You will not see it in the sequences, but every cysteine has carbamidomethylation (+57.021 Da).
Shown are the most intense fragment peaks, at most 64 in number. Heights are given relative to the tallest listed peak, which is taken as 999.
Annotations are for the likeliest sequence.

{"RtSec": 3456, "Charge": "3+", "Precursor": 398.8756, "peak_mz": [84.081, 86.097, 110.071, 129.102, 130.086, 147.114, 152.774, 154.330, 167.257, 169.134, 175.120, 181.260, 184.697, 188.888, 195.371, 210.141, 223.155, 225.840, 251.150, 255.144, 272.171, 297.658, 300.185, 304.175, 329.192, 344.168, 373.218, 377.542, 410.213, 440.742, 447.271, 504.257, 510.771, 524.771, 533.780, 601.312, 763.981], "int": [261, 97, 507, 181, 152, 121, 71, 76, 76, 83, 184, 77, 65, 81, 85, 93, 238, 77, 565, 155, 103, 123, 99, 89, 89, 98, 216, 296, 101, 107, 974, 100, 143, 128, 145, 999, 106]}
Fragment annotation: 175.120 y1; 272.171 y2; 373.218 y3; 504.257 y4; 601.312 y5; 251.150 b2; 447.271 b4; 297.658 b5++; 255.144 y2-NH3; 223.155 a2; 377.542 p-CH4SO+++; 86.097 L/I immonium; 110.071 H immonium
Putative peptide: HLPVM(ox)PMTPR - 99%
Formula: C52H87N15O13S2
Share of listed intensity explained: 64%
Backbone bonds with an ion: 7 of 9
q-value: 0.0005

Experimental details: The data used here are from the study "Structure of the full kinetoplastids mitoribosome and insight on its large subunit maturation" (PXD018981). Species listed for the study: Leishmania tarentolae and Trypanosoma cruzi cruzi. Digestion was done with trypsin. Instrument for these spectra: Q Exactive.